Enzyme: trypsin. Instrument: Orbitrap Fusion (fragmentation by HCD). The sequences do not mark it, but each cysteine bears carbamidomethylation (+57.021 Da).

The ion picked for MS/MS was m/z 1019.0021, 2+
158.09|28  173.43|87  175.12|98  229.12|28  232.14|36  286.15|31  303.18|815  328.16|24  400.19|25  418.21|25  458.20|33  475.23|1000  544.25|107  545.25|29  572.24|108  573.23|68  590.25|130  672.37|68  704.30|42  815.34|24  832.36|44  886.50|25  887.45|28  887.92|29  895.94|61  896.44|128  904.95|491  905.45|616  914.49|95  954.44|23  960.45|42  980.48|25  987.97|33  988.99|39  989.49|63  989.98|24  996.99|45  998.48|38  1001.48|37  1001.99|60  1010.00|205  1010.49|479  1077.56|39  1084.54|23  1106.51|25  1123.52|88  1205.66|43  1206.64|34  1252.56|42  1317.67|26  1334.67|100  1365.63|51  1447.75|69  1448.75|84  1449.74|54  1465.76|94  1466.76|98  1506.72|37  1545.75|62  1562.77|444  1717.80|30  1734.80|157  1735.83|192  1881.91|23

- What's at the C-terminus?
  R = arginine.

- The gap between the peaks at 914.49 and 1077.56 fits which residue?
  The gap is 163.07, which matches tyrosine (Y), residue mass 163.06.

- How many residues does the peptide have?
  It has 18 residues.

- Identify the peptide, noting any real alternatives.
    IDVTSRLEYKQNN[Deamidated]GDAGR 99%

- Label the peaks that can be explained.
  475.23 = y5 | 303.18 = y3 | 905.45 = y16^2+ iso1 | 904.95 = y16^2+ | 1010.49 = p-17^2+ | 1562.77 = b13 | 1010.00 = p-18^2+ | 1734.80 = b15 | 590.25 = y6 | 896.44 = y16-17^2+ | 572.24 = y6-18 | 175.12 = y1 | 914.49 = b8 | 1123.52 = y10 | 1448.75 = b12 iso1 | 1447.75 = b12 | 672.37 = b6 | 573.23 = y6-17 | 1545.75 = b13-17 | 895.94 = y16-18^2+ | 1365.63 = y12 | 832.36 = y8 | 1205.66 = b10 | 704.30 = y7 | 960.45 = y9 | 1252.56 = y11 | 1077.56 = b9 | 232.14 = y2 | 458.20 = y5-17 | 286.15 = y3-17 | 1717.80 = b15-17 | 158.09 = y1-17 | 229.12 = b2 | 886.50 = a8 | 400.19 = y4-18 | 418.21 = y4 | 815.34 = y8-17

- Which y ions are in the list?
  y1, y2, y3, y4, y5, y6, y7, y8, y9, y10, y11, y12 and y16.